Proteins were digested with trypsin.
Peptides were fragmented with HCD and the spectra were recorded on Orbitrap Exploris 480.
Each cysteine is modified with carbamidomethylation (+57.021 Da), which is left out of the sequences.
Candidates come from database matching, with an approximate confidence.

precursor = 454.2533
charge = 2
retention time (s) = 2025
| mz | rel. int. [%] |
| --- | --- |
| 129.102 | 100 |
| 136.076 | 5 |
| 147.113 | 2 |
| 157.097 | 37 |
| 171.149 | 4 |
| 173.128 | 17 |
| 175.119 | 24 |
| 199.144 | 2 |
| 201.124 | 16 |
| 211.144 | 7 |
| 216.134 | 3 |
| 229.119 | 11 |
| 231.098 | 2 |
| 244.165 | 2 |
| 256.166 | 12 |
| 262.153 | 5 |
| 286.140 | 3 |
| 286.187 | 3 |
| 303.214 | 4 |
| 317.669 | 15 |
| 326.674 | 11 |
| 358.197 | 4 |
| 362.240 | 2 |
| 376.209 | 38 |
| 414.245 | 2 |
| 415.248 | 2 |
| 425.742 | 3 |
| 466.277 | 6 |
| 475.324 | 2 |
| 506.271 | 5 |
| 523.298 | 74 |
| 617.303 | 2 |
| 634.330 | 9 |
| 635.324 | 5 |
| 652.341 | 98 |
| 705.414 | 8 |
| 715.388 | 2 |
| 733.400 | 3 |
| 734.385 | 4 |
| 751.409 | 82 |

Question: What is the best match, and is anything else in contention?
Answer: GVVEGYKR - secure

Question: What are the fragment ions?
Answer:
  129.102 a2
  652.341 y5
  751.409 y6
  523.298 y4
  376.209 y6^2+
  157.097 b2
  175.119 y1
  201.124 internal VE-28
  317.669 y5-18^2+
  256.166 b3
  326.674 y5^2+
  229.119 internal VE
  634.330 y5-18
  466.277 y3
  262.153 y4^2+
  136.076 imm Y
  506.271 y4-17
  303.214 y2
  734.385 y6-17
  171.149 internal VV-28
  286.187 y2-17
  425.742 y7^2+
  286.140 internal VEG
  199.144 internal VV

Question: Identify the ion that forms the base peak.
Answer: It is a2 at m/z 129.102: the first 2 residues (GV), charge 1+, minus CO.

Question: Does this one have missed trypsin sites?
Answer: 1, C-terminal to K7.

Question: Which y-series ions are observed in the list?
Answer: y1, y2, y3, y4, y5, y6 and y7.

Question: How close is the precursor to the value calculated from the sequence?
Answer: m/z calculated: 454.2534. Resulting error: -0.3 ppm.